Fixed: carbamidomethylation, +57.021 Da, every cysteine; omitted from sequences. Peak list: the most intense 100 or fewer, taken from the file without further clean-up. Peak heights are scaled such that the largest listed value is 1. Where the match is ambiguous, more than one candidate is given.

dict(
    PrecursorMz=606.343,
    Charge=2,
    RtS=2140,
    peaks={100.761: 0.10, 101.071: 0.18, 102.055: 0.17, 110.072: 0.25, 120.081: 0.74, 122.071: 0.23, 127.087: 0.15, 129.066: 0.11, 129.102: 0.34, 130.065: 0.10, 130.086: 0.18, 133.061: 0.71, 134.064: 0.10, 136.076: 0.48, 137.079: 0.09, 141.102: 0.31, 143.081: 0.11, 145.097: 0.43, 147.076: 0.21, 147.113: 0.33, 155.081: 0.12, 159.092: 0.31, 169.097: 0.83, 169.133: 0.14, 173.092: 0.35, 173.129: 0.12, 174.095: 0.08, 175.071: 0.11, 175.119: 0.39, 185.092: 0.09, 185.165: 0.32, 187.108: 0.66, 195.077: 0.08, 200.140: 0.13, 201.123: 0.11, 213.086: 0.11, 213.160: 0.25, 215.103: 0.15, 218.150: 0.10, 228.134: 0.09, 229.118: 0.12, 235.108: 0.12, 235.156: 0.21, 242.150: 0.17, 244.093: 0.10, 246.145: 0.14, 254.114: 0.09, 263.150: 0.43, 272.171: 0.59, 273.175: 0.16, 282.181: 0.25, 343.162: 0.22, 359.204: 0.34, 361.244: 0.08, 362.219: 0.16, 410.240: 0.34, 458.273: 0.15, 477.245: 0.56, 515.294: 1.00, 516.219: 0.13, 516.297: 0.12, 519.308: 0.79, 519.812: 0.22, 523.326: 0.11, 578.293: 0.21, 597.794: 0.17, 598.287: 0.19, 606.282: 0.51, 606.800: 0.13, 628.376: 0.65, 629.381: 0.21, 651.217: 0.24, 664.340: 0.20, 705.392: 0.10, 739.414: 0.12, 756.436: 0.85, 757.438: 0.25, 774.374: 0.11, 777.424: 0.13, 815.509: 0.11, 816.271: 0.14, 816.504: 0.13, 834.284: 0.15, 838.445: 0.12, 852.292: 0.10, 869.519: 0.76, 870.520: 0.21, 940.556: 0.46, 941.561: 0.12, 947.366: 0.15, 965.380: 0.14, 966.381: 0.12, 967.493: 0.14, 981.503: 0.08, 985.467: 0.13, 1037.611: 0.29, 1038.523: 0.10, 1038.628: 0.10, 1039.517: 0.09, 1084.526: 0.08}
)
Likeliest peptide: SSPALQLGVSPR, probability 99%
Chemical formula: C52H90N16O17
Monoisotopic mass: 1210.6670 Da
Cleavages seen: 10 of 11
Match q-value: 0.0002
Neutral mass: 1210.671 Da
Annotated peaks: 101.071 Q immonium | 147.076 a2+ | 175.071 b2+ | 175.119 y1+ | 254.114 b3-H2O+ | 272.171 y2+ | 273.175 y2+ 13C | 282.181 int. PAL | 343.162 b4+ | 359.204 y3+ | 410.240 int. PALQ | 458.273 y4+ | 515.294 y5+ | 516.297 y5+ 13C | 519.308 y10++ | 519.812 y10++ 13C | 523.326 int. PALQL | 628.376 y6+ | 629.381 y6+ 13C | 739.414 y7-NH3+ | 756.436 y7+ | 757.438 y7+ 13C | 869.519 y8+ | 870.520 y8+ 13C | 940.556 y9+ | 941.561 y9+ 13C | 1037.611 y10+

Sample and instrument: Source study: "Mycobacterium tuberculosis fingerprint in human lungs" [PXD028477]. Organisms in this study: Homo sapiens and Mycobacterium tuberculosis H37Rv. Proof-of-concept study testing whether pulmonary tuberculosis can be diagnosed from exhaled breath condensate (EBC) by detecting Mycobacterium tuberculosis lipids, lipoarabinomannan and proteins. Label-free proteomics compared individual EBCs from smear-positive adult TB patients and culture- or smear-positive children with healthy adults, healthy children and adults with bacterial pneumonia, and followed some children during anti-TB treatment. Recorded for this sample: material: exhaled breath condensate; extract: total protein, trypsin digest. The proteins underwent trypsin digestion. These spectra were measured on Q Exactive HF-X.